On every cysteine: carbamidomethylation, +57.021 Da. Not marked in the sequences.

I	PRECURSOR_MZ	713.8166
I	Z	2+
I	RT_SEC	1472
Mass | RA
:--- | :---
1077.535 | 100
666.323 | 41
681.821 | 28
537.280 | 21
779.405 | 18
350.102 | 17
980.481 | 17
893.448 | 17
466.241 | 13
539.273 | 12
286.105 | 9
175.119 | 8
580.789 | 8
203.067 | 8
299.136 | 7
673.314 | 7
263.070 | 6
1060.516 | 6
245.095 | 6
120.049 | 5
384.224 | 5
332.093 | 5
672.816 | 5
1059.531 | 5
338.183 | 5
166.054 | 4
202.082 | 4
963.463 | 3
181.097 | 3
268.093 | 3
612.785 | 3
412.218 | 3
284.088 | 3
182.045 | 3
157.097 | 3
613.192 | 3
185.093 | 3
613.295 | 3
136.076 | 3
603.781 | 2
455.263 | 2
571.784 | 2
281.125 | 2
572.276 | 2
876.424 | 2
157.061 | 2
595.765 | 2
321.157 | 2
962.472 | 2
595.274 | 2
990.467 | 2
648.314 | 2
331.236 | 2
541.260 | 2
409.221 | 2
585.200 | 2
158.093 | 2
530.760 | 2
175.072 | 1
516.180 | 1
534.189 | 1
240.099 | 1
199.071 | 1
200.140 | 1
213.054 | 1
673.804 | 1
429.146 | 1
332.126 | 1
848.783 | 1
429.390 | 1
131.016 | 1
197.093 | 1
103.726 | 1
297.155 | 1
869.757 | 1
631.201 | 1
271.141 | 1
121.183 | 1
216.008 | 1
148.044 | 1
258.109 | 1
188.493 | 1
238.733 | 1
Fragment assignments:
y1 +R 175.119
y2 +Y 338.183
y3 +A 409.221
y4 +G 466.241
y5 +A 537.280
y6 +E 666.323
y7 +I 779.405
y8 +N 893.448
y9 +S 980.481
y10 +P 1077.535
y10^2 539.273
y11^2 +M[Oxidation] 612.785
b2 +SD 203.067
b3 +M[Oxidation] 350.102
b5 +PS 534.189
y1-NH3 158.093
y2-NH3 321.157
y6-H2O 648.314
y8-NH3 876.424
y9-H2O 962.472
y9-NH3 963.463
y10-H2O 1059.531
y10-NH3 1060.516
y10-NH3^2 530.760
y11-CH4SO^2 580.789
y11-H2O^2 603.781
b3-CH4SO 286.105
b3-H2O 332.093
b4-H2O 429.146
b5-H2O 516.180
b6-NH3 631.201
a2 175.072
p-CH4SO^2 681.821
internal PS-CO 157.097
internal PS 185.093
internal SN 202.082
internal EAG-H2O 240.099
internal M[Oxidation]P 245.095
internal EAG 258.109
internal DM[Oxidation] 263.070
internal PSN-H2O 281.125
internal PSN 299.136
internal M[Oxidation]PS 332.126
internal PSNI 412.218
internal PSNIE 541.260
Y immonium 136.076
Top candidate: SDM[Oxidation]PSNIEAGAYR
Probability: 99%
Not ruled out: none close
Modified residues: oxidation on M3; Formula: C58H91N17O23S; Theoretical neutral mass: 1425.6194 Da; Share of listed intensity explained: 83%; Backbone bonds with an ion: 11 of 12; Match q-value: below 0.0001; From protein: 60S ribosomal protein L13 (FUG_LOCUS832, A0A2H3FQL3); Taxon: Gibberella zeae; Neutral mass: 1425.619 Da; Order not shown by the fragments: S1-D2

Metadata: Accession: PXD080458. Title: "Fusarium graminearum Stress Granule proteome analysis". The sample was obtained from Fusarium graminearum. Experimental condition: extract: stress granule-enriched fraction. The enzyme used for digestion was trypsin. Measured on Q Exactive.